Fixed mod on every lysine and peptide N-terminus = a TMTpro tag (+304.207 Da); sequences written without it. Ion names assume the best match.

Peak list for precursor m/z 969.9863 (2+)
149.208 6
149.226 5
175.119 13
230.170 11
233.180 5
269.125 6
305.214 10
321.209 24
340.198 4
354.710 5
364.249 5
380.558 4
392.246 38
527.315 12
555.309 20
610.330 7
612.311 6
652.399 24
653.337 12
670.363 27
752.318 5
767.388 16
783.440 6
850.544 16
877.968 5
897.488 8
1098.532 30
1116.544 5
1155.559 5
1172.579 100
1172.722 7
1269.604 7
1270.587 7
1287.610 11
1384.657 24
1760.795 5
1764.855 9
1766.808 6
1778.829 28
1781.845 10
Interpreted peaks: {"y1": 175.119, "y7": 670.363, "y8": 783.440, "y9": 897.488, "y11": 1172.579, "y12": 1287.610, "y13": 1384.657, "b1": 392.246, "b2": 555.309, "b4": 767.388, "b8": 1269.604, "b14": 1764.855, "y7-17": 653.337, "y10-17": 1098.532, "y11-17": 1155.559, "y12-17": 1270.587, "a1": 364.249, "a2": 527.315, "int PGGG": 269.125, "tag ion": 305.214}
ID: SYPDGW[Dioxidation]NLPGGGVQR (confidence 0.90)
Modified residues: dioxidation on W6
Chemical formula: C79[13C]7H128N22[15N]2O27
Calculated mass: 1937.9556 Da
Mass error: +1.2 ppm
Backbone bonds with an ion: 8 of 14
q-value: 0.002
Protein's organism: Mus musculus
Observed mass: 1937.958 Da

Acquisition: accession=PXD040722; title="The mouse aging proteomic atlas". The sample was taken from Mus musculus. Sample details: strain: C57BL/6J; genotype: wild type; mixed in run: ages 6, 15, 24 and 30 months. Digestion of the proteins employed trypsin. These spectra were measured on Orbitrap Fusion Lumos.